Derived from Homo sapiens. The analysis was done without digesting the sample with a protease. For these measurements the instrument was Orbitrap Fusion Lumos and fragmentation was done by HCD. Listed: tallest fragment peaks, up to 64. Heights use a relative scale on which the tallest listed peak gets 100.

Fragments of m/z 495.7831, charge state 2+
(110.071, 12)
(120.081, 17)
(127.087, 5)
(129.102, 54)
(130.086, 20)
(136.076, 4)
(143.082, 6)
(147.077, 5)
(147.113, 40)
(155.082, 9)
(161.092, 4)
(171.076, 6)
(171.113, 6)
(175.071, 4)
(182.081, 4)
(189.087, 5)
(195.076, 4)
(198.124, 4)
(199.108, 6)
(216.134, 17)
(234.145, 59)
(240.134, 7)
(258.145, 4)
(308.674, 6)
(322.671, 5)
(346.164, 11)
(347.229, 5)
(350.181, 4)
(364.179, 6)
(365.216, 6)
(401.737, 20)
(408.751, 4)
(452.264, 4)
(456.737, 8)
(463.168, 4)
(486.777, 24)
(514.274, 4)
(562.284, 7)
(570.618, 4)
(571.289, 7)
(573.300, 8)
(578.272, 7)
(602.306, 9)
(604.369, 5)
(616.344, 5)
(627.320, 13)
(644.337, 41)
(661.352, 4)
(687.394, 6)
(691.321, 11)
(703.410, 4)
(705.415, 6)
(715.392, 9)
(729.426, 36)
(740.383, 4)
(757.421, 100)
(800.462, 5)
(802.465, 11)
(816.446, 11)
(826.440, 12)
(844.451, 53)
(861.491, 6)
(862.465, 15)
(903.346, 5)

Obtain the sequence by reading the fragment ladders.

Given a precursor m/z of 495.7831 and a charge of 2+, the neutral mass equals 989.552 Da.

Reading from the C-terminal end, the y series starts at water plus a proton (19.018):
y1 147.113: +128.095 = K
y2 234.145: +87.032 = S
y3 347.229: +113.084 = L/I
y 703.410: +356.181 = an unassigned stretch
Beyond the last y ion, up to the whole peptide (MH+): 287.15 = a gap that may be M + R (this step gives no order)

For the b series, read from the N-terminus and start from a proton (1.007):
b2 175.071: +174.064 = a gap that may be A + C, or S + S (this step gives no order)
b 573.300: +398.229 = an unassigned stretch
b 644.337: +71.037 = A
b 757.421: +113.084 = L/I
b 844.451: +87.030 = S
Whole peptide (MH+, less water) minus the last b ion: 128.10 = K

Given the precursor mass, the b ion at 175.071 and the y ion at 703.410 break bonds that are 113.09 apart: L/I
Given the precursor mass, the b ion at 573.300 and the y ion at 703.410 break bonds that are 285.14 apart: a gap that may be E + R, or V + W (this step gives no order)

What the steps support is [174.064]L[285.14]ALSK; they leave the rest open. Read L as L or I.

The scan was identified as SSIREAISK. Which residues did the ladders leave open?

174.064 = SS (calculated 174.064)
285.14 = RE (calculated 285.144)
Peptide mass: 989.551 Da (calculated).

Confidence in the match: 0.99
Ion assignments: 757.42: b7, 234.15: y2, 129.10: y1-H2O, 844.45: b8, 644.34: b6, 147.11: y1, 729.43: a7, 486.78: precursor-H2O 2+, 130.09: y1-NH3, 216.13: y2-H2O, 826.44: b8-H2O, 573.30: b5, 616.34: a6, 147.08: a2, 347.23: y3, 322.67: b6 2+, 703.41: y6, 408.75: y7 2+, 452.26: y8 2+, 175.07: b2